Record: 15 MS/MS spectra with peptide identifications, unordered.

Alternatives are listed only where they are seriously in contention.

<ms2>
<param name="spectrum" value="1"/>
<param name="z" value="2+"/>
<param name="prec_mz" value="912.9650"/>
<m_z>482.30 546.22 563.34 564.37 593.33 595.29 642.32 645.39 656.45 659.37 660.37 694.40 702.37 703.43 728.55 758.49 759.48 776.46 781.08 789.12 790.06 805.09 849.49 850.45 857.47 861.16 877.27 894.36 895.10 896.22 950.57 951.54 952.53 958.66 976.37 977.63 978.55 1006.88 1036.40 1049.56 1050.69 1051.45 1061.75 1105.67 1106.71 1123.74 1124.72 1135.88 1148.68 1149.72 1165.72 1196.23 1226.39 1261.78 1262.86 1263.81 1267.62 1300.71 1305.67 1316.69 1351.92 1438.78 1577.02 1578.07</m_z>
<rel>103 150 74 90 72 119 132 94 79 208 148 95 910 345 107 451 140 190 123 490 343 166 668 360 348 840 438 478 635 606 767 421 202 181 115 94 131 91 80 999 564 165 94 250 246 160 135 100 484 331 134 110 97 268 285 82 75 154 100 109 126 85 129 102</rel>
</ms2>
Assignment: M[Oxidation]TPFALVVTFPAGASDGK
Est. probability: 90%
Chemical formula: C83H129N19O25S | Intensity explained: 56%
Identified fragments:
b(5)-18: 546.22
b(5): 564.37
b(6)-18: 659.37
y(8): 702.37
y(8) 13C: 703.43
b(7)-18: 758.49
b(7)-18 13C: 759.48
b(7): 776.46
y(16)^2: 789.12
y(9): 849.49
y(9) 13C: 850.45
b(8)-18: 857.47
y(10): 950.57
y(10) 13C: 951.54
b(9)-18: 958.66
y(11): 1049.56
y(11) 13C: 1050.69
b(10)-18: 1105.67
b(10): 1123.74
b(10) 13C: 1124.72
y(12): 1148.68
y(12) 13C: 1149.72
y(13): 1261.78
y(16): 1577.02
y(16) 13C: 1578.07

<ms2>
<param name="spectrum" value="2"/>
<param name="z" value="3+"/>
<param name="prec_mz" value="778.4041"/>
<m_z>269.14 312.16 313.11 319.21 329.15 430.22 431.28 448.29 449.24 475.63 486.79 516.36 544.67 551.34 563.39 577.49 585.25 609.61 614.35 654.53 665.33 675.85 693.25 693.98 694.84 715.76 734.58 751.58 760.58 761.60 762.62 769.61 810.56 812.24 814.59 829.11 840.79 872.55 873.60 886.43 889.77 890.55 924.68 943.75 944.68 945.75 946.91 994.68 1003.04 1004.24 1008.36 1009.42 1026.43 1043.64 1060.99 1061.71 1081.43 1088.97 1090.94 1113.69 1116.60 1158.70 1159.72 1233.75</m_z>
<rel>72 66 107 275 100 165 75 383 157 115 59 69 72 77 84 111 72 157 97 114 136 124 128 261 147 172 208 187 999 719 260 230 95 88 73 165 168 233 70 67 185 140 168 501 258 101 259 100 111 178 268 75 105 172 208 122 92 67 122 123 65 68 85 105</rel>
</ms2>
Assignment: GRDILVGVNYASGAAGIRDESGR
Est. probability: 99%
Chemical formula: C97H161N33O34 | Intensity explained: 39%
Identified fragments:
b(3)-17: 312.16
y(3): 319.21
b(3): 329.15
y(4)-18: 430.22
y(4): 448.29
y(4) 13C: 449.24
y(10)^2: 516.36
y(5): 563.39
b(6): 654.53
b(16)^2: 751.58
b(8): 810.56
y(16)^2: 812.24
y(7)-18: 814.59
y(17)^2: 840.79
y(8)-17: 872.55
y(8)-17 13C: 873.60
b(18)^2: 886.43
y(8) or y(18)^2: 889.77
b(9): 924.68
b(19)^2: 943.75
y(19)^2: 946.91
y(20)^2: 1003.04
b(20)^2: 1008.36
y(21)^2: 1060.99
b(11): 1158.70

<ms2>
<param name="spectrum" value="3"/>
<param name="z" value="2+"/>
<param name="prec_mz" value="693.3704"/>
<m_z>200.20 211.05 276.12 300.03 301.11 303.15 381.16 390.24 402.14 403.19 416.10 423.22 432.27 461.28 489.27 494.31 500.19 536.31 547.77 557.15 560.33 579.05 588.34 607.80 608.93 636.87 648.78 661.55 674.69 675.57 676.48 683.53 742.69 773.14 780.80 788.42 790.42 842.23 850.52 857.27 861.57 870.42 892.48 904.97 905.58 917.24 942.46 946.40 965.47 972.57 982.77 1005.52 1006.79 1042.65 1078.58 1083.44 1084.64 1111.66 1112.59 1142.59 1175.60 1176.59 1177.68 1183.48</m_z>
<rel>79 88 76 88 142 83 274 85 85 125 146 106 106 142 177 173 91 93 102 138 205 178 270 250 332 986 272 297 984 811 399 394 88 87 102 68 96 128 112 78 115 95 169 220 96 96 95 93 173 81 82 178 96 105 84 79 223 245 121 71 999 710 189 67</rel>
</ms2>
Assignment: LPPIDEQVISM[Oxidation]K
Est. probability: 99%
Chemical formula: C61H104N14O20S | Intensity explained: 35%
Identified fragments:
b(2): 211.05
y(2)-18: 276.12
y(3): 381.16
b(4)-18: 403.19
y(4): 494.31
b(5): 536.31
y(10)^2: 588.34
y(11)^2: 636.87
y(7): 850.52
b(8): 892.48
y(8): 965.47
b(9): 1005.52
y(9): 1078.58
y(10): 1175.60
y(10) 13C: 1176.59

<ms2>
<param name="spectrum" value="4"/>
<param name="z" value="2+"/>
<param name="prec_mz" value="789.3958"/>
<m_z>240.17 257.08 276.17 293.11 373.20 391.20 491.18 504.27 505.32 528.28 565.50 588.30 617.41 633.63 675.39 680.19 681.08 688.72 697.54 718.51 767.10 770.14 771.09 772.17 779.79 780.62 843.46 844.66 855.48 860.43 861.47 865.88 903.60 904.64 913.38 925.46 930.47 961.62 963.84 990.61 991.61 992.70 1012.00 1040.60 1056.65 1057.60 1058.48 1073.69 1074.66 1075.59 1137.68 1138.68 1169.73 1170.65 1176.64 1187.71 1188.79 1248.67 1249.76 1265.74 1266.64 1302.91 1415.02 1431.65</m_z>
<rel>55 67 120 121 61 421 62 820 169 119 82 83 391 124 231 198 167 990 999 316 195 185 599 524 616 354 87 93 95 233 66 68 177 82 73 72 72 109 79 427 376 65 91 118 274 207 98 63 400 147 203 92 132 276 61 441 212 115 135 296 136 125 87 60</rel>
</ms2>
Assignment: AIQQM[Oxidation]SNATIIDEK
Est. probability: 99%
Chemical formula: C65H112N18O25S | Intensity explained: 55%
Identified fragments:
y(2): 276.17
y(3)-18: 373.20
y(3): 391.20
y(4): 504.27
y(4) 13C: 505.32
b(5): 588.30
y(5): 617.41
y(11)^2: 633.63
b(6): 675.39
y(12)^2: 697.54
y(6): 718.51
b(8)-17: 843.46
b(8): 860.43
b(8) 13C: 861.47
y(8): 903.60
y(8) 13C: 904.64
b(9): 961.62
y(9): 990.61
b(10)-18: 1056.65
b(10): 1074.66
b(10) 13C: 1075.59
y(10): 1137.68
y(10) 13C: 1138.68
b(11)-18: 1169.73
b(11)-17: 1170.65
b(11): 1187.71
b(11) 13C: 1188.79
y(11)-17: 1248.67
y(11): 1265.74
y(11) 13C: 1266.64
b(13): 1431.65

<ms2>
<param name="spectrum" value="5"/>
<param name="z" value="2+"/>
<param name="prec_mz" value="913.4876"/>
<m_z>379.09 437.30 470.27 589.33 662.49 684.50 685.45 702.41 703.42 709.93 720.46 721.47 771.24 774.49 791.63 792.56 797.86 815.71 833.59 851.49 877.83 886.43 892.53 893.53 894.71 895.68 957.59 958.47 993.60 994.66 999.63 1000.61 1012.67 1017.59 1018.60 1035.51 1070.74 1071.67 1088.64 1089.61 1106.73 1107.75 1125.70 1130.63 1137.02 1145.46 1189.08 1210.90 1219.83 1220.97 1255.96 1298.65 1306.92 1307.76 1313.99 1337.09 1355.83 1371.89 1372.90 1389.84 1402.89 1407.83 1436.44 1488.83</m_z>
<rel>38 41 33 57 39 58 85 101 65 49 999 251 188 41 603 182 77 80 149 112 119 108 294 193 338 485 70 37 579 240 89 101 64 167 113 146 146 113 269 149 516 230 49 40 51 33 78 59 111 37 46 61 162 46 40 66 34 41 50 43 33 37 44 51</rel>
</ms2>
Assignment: EYNLSLITTAPSVVYR
Est. probability: 99%
Chemical formula: C83H132N20O26 | Intensity explained: 60%
Identified fragments:
y(3): 437.30
b(5)-18: 589.33
b(6)-18: 702.41
y(6) or b(6): 720.46
y(7)-17: 774.49
y(7): 791.63
y(7) 13C: 792.56
b(7): 833.59
y(8): 892.53
y(8) 13C: 893.53
y(9): 993.60
y(9) 13C: 994.66
b(9)-18: 1017.59
b(9): 1035.51
b(10)-18: 1088.64
y(10): 1106.73
y(10) 13C: 1107.75
y(11): 1219.83
y(11) 13C: 1220.97
y(12): 1306.92
y(12) 13C: 1307.76
b(13)-18: 1371.89
b(13)-17: 1372.90
b(13): 1389.84
y(13)-17: 1402.89
b(14): 1488.83

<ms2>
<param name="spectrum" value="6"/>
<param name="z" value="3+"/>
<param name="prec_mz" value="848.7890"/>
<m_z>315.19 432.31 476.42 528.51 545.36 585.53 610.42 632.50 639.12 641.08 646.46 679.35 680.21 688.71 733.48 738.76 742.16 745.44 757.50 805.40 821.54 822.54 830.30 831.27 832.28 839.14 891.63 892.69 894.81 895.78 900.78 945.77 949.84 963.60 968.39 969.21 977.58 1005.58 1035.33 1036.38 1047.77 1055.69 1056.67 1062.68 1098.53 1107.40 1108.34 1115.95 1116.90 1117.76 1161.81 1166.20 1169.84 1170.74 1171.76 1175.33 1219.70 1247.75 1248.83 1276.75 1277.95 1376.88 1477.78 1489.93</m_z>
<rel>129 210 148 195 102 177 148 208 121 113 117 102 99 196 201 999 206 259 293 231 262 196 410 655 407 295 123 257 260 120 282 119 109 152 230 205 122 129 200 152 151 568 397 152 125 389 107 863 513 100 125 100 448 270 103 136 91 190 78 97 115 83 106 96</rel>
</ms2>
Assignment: TNVPPTFPFFAGVNPNVVAVLDTK
Est. probability: 90%
Chemical formula: C120H182N28O33 | Intensity explained: 40%
Identified fragments:
b(3): 315.19
y(4): 476.42
y(10)^2: 528.51
y(11)^2: 585.53
b(6): 610.42
b(12)^2: 639.12
y(6): 646.46
b(13)^2: 688.71
y(7) or b(14)^2: 745.44
b(7): 757.50
b(17)-18^2: 891.63
y(17)^2: 894.81
b(17)^2: 900.78
y(18)^2: 968.39
b(20)^2: 1035.33
y(10): 1055.69
y(10) 13C: 1056.67
y(21)^2: 1115.95
y(11): 1169.84
y(11) 13C: 1170.74
b(11): 1219.70
b(12): 1276.75
b(14): 1489.93

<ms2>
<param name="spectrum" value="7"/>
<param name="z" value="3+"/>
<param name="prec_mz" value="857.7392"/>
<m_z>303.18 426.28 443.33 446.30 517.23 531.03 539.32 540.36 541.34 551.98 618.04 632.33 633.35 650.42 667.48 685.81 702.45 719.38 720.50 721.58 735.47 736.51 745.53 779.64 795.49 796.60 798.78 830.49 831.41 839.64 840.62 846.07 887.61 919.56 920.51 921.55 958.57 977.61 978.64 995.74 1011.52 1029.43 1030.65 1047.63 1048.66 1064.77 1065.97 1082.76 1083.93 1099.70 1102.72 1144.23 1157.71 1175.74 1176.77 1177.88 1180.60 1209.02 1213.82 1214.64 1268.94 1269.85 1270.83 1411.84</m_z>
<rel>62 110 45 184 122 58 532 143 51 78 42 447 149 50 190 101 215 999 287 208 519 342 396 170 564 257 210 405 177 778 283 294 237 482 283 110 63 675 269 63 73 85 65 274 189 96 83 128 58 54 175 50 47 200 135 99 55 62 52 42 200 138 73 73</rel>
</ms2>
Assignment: TLAFANFSEEM[Oxidation]LVSGAGPADGDVTR
Est. probability: 90%
Chemical formula: C110H171N29O40S | Intensity explained: 18%
Identified fragments:
y(12)^2: 551.98
b(12)^2: 685.81
b(13)^2: 735.47
y(8): 830.49
y(8) 13C: 831.41
y(9): 887.61
y(10): 958.57
y(19)^2: 977.61
y(12): 1102.72

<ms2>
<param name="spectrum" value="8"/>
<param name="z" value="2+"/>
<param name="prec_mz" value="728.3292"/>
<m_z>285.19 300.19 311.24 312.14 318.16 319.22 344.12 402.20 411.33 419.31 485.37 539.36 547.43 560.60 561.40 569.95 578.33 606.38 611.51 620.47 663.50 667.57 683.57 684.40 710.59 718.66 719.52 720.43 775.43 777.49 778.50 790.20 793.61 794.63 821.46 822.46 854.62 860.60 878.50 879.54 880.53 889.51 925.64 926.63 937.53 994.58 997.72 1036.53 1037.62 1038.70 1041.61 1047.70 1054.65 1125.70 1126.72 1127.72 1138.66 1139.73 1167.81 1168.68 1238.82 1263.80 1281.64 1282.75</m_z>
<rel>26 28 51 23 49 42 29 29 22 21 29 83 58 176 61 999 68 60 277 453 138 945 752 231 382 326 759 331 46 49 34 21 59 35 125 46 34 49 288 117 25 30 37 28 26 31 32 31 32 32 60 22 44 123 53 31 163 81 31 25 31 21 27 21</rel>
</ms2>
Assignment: TDTPYGTGGGM[Oxidation]NLR
Est. probability: 99%
Chemical formula: C59H94N18O23S | Intensity explained: 50%
Identified fragments:
b(3)-18: 300.19
b(3): 318.16
y(8)^2: 411.33
y(11)^2: 569.95
b(5): 578.33
y(5): 606.38
y(12)-18^2: 611.51
y(12)^2: 620.47
y(6): 663.50
prec-18^2: 719.52
y(7): 720.43
b(8)-18: 775.43
y(8): 821.46
y(9): 878.50
y(9) 13C: 879.54
b(10)-18: 889.51
b(11)-18: 1036.53
y(10): 1041.61
y(11): 1138.66
y(11) 13C: 1139.73
b(13): 1281.64
b(13) 13C: 1282.75

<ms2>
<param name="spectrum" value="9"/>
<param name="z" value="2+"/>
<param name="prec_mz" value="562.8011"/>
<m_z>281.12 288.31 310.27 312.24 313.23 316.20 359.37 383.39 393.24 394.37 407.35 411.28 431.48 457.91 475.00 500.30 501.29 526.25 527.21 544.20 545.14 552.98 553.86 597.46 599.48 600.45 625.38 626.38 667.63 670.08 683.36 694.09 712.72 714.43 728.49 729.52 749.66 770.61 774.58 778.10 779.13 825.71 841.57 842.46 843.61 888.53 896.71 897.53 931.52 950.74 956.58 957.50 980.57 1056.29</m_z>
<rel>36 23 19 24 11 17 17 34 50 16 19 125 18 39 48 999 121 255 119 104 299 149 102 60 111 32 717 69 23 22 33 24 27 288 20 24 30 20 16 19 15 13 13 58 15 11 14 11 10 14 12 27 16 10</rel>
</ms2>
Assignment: [Gln->pyro-Glu]-QVTVDVPDIR
Est. probability: 99%
Chemical formula: C49H81N13O17 | Intensity explained: 69%
Identified fragments:
y(2): 288.31
b(3): 312.24
a(4): 383.39
b(4)-18: 393.24
b(4): 411.28
y(8)^2: 457.91
y(4): 500.30
y(4) 13C: 501.29
b(5): 526.25
b(5) 13C: 527.21
a(6): 597.46
y(5): 599.48
y(5) 13C: 600.45
b(6): 625.38
b(6) 13C: 626.38
y(6): 714.43

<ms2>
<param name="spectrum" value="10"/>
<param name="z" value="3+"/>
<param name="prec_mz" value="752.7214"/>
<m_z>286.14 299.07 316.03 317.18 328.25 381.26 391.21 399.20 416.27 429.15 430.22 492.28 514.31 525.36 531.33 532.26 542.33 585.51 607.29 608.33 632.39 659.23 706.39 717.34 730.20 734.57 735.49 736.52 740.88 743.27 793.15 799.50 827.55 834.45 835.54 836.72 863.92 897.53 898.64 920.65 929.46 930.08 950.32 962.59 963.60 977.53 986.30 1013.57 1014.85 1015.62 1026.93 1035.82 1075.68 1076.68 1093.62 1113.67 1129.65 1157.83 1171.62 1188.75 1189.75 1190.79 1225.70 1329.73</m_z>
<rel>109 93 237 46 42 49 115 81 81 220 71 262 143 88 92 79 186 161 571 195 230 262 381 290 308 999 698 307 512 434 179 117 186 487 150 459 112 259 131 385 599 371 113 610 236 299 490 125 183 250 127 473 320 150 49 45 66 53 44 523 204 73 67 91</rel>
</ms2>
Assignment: SVVLWSIQDHITSSATDPATK
Est. probability: 90%
Chemical formula: C99H158N26O34 | Intensity explained: 22%
Identified fragments:
b(3): 286.14
b(4)-18: 381.26
b(4) or y(4)-17: 399.20
y(4): 416.27
y(5)-17: 514.31
y(5): 531.33
b(5): 585.51
y(6): 632.39
y(15)^2: 793.15
y(16)-18^2: 827.55
y(16)^2: 836.72
b(16)^2: 863.92
y(17)^2: 929.46
y(18)^2: 986.30
y(19)^2: 1035.82

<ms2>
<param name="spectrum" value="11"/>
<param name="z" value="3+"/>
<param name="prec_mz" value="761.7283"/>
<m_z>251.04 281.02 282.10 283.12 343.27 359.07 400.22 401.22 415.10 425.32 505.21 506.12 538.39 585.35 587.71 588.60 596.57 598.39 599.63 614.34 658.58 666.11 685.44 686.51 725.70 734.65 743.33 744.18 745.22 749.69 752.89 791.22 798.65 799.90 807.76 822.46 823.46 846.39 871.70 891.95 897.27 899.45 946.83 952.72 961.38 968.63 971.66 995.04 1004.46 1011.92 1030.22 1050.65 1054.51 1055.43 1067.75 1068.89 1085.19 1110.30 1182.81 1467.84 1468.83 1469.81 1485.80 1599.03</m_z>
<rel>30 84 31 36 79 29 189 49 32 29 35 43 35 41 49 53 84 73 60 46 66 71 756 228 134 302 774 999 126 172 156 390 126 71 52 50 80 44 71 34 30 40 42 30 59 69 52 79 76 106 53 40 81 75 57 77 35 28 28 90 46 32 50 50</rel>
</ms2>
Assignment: YLNFLM[Oxidation]GLVDSDTLPLNVSR
Est. probability: 99%
Chemical formula: C102H163N25O32S | Intensity explained: 46%
Identified fragments:
b(4): 538.39
y(5): 588.60
y(12)^2: 658.58
y(6): 685.44
y(6) 13C: 686.51
b(13)-18^2 or y(14)-18^2: 734.65
b(13)^2 or y(14)^2: 743.33
b(14)-18^2: 791.22
y(7): 798.65
b(8): 968.63
y(18)^2: 1004.46
b(18)^2: 1011.92
b(9)-17: 1050.65
b(9): 1067.75
b(10): 1182.81
b(13)-18 or y(14)-18: 1467.84
b(14): 1599.03

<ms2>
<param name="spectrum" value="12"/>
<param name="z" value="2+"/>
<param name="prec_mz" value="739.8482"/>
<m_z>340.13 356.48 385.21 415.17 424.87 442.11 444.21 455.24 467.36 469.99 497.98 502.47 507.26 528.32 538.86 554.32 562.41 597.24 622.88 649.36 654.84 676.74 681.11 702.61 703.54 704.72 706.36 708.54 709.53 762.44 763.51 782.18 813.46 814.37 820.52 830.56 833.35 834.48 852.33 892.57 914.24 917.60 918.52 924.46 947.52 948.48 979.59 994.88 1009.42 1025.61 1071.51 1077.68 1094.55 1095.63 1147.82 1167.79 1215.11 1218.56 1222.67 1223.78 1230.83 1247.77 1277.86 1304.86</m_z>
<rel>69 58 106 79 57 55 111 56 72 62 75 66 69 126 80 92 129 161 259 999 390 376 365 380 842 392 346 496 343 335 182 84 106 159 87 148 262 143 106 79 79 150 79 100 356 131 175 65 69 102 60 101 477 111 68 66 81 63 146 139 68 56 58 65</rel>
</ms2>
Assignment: GAQGAFNAISEEER
Est. probability: 99%
Chemical formula: C61H95N19O24 | Intensity explained: 37%
Identified fragments:
b(5): 385.21
y(3)-18: 415.17
y(9)-18^2: 538.86
y(4): 562.41
y(5): 649.36
y(6): 762.44
y(6) 13C: 763.51
b(9)-17: 813.46
b(9): 830.56
y(7): 833.35
y(7) 13C: 834.48
b(10): 917.60
b(10) 13C: 918.52
y(8): 947.52
y(8) 13C: 948.48
y(9): 1094.55
y(9) 13C: 1095.63
y(11): 1222.67
y(11) 13C: 1223.78

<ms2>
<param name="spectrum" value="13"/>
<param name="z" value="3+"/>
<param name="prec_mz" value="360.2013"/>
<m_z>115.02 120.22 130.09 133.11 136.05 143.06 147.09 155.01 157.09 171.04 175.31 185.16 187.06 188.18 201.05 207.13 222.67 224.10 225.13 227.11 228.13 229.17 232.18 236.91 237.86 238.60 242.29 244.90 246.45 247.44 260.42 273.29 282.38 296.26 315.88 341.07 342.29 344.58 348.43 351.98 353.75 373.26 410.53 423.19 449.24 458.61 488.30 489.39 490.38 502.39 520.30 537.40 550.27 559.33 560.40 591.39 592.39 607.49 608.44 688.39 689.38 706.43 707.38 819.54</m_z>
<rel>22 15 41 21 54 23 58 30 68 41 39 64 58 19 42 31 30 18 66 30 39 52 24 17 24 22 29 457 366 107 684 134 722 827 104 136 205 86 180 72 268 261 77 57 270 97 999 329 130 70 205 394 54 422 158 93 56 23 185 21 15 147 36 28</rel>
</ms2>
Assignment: YREAADIIK
Est. probability: 99%
Chemical formula: C48H79N13O15 | Intensity explained: 58%
Identified fragments:
y(1)-17: 130.09
y(1): 147.09
y(2)-18: 242.29
y(4)^2: 244.90
y(2): 260.42
b(5)^2: 296.26
y(6)^2: 315.88
b(6)^2: 353.75
y(3): 373.26
b(3): 449.24
y(8)^2: 458.61
y(4): 488.30
y(4) 13C: 489.39
b(4): 520.30
y(5): 559.33
y(5) 13C: 560.40
b(5): 591.39
b(6): 706.43
b(6) 13C: 707.38
b(7): 819.54

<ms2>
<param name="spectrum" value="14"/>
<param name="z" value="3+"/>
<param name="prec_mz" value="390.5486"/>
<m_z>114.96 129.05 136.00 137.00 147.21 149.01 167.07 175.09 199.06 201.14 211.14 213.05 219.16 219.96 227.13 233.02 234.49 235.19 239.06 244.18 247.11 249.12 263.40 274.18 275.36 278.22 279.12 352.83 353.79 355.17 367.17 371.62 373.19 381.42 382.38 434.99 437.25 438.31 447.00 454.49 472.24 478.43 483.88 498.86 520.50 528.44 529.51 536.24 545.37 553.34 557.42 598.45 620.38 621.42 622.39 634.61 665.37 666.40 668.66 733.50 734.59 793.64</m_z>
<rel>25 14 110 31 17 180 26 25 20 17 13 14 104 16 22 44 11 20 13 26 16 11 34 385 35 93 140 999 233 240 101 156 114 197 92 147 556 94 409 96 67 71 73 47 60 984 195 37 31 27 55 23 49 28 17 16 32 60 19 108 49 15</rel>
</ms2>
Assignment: GGYVKDIYVR
Est. probability: 99%
Chemical formula: C54H84N14O15 | Intensity explained: 62%
Identified fragments:
b(2): 114.96
immonium Y: 136.00
y(1): 175.09
y(3)^2: 219.16
y(2): 274.18
b(3): 278.22
y(8)^3: 352.83
b(7)^2: 367.17
y(9)^3: 371.62
y(3): 437.25
y(3) 13C: 438.31
y(7)^2: 447.00
y(8)^2: 528.44
b(6): 620.38
y(5): 665.37
b(7): 733.50
b(7) 13C: 734.59

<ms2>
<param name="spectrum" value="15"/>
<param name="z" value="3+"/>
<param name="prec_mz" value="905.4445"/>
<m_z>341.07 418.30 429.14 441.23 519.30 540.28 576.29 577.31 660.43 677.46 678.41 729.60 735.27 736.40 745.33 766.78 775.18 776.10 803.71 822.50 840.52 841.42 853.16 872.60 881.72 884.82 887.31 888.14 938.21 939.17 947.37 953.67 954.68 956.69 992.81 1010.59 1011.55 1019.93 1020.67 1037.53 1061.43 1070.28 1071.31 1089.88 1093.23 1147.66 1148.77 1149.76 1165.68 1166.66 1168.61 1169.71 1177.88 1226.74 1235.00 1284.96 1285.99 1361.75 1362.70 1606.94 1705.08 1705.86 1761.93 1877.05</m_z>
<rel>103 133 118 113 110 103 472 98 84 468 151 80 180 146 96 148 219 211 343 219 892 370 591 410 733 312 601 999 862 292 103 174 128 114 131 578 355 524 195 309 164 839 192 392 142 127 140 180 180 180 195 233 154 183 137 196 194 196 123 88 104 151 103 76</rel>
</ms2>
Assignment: [Gln->pyro-Glu]-QIFSEFSGGTKPVDEVGLYTGTGDVK
Est. probability: 99%
Chemical formula: C122H184N28O42 | Intensity explained: 65%
Identified fragments:
y(4): 418.30
b(4)-18: 441.23
y(5): 519.30
y(6): 576.29
y(6) 13C: 577.31
y(7)-17: 660.43
y(7): 677.46
y(7) 13C: 678.41
b(6): 735.27
b(15)^2: 803.71
b(7) or y(8)-18: 822.50
y(8): 840.52
y(8) 13C: 841.42
b(16)^2: 853.16
b(17)-18^2: 872.60
b(17)^2: 881.72
b(18)^2: 938.21
y(19)^2: 947.37
y(9): 953.67
y(9) 13C: 954.68
y(10): 1010.59
y(10) 13C: 1011.55
b(19)^2: 1019.93
b(10): 1037.53
b(20)^2: 1070.28
b(21)-18^2: 1089.88
b(11)-18: 1147.66
b(11): 1165.68
b(23)-18^2: 1168.61
b(23)^2: 1177.88
b(24)^2: 1235.00
b(25)^2: 1284.96
b(13): 1361.75
b(13) 13C: 1362.70
b(17): 1761.93

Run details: The material is from Populus tremula x Populus alba. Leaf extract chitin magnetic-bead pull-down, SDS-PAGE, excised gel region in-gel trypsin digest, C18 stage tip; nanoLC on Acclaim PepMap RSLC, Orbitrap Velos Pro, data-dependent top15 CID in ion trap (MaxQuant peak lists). Peptides were produced with trypsin as the protease. Instrument | LTQ Orbitrap Velos. The fragment scans are low resolution (about ±0.5 m/z).